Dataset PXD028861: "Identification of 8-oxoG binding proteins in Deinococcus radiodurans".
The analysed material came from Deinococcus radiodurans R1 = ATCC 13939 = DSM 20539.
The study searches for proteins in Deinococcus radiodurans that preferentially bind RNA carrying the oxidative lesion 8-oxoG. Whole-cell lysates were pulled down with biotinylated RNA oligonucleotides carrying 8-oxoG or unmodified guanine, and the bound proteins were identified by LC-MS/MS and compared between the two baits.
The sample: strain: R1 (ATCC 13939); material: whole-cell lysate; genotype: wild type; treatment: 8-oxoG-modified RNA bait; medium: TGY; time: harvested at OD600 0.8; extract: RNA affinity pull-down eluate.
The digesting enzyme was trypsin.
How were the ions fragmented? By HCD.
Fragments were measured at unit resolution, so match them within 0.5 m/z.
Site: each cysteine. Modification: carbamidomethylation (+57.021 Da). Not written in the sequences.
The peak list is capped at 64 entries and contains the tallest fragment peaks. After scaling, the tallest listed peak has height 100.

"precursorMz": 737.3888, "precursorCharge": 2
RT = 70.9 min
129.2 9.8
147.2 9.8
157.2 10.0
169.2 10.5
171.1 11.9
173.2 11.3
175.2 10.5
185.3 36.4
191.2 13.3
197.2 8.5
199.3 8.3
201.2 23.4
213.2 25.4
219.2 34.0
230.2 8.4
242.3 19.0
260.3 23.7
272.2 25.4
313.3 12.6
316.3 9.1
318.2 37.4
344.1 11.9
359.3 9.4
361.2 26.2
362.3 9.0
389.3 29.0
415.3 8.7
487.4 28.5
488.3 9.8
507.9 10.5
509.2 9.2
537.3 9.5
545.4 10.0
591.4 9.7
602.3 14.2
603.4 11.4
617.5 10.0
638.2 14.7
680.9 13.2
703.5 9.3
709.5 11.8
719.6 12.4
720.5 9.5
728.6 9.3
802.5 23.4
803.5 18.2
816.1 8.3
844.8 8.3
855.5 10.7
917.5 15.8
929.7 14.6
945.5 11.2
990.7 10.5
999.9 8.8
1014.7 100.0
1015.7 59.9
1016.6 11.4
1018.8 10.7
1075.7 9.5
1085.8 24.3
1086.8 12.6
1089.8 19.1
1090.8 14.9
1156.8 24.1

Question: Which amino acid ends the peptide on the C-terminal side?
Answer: Arginine (R).

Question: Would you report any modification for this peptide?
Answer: The answer is no.

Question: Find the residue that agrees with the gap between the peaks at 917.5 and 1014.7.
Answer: The spacing of 97.2 matches proline (P), whose residue mass is 97.1.

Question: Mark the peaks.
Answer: y1 +R 175.2 | y7 802.5 | y8 +D 917.5 | y9 +P 1014.7 | y9++ 507.9 | y11 +AA 1156.8 | b2 +AF 219.2 | b3 +V 318.2 | y1-H2O 157.2 | b2-H2O 201.2 | a2 191.2 | b4 or y3 389.3 | parent-H2O++ 728.6 | y9 M+1 1015.7

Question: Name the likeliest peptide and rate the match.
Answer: AFVAAPDGVQELTR, probability 99%